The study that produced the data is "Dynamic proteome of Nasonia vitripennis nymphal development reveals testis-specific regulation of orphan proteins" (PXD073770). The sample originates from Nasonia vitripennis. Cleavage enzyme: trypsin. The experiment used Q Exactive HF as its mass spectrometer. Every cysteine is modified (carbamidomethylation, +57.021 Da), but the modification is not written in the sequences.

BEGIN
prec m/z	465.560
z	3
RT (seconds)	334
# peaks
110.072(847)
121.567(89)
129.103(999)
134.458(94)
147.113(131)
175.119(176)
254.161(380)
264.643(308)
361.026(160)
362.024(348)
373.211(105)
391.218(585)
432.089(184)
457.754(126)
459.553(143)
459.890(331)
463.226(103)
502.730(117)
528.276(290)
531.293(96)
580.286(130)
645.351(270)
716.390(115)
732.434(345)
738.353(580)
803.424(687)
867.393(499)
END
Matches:
#1 RPHHEGTQNYR 0.99
Intensity explained: 56%
Bond coverage: 6 of 10
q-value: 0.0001
Ions assigned:
H immonium	110.072
y_1	175.119
b_2	254.161
b_4^2	264.643
b_3-18	373.211
b_3	391.218
p-18^3	459.553
p-17^3	459.890
b_8-18^2	463.226
y_8^2	502.730
b_4	528.276
y_4	580.286
y_6	738.353
y_7	867.393